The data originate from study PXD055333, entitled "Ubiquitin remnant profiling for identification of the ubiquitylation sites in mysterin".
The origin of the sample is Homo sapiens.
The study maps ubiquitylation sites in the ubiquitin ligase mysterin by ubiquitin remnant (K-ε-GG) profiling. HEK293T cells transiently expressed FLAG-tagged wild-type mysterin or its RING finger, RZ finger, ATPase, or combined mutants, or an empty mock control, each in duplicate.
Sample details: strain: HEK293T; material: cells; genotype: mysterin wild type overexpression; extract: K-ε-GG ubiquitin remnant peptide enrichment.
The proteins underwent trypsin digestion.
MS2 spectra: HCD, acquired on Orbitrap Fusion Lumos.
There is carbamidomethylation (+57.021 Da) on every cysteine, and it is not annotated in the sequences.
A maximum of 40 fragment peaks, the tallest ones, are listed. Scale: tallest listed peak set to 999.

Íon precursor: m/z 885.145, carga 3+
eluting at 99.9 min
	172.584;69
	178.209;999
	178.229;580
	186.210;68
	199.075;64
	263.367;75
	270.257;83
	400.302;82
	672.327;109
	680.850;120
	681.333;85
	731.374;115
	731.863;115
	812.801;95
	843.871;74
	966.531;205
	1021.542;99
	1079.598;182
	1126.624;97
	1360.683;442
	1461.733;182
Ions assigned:
1021.542 → y9
1360.683 → y12
680.850 → y12++
1461.733 → y13
731.374 → y13++
966.531 → b8
1079.598 → b9
672.327 → y12-NH3++
Candidates, best first:
1) EK[GG]VVPLADIITPNQFEAELLSGR	tentative, 60%
Neutral mass: 2652.413 Da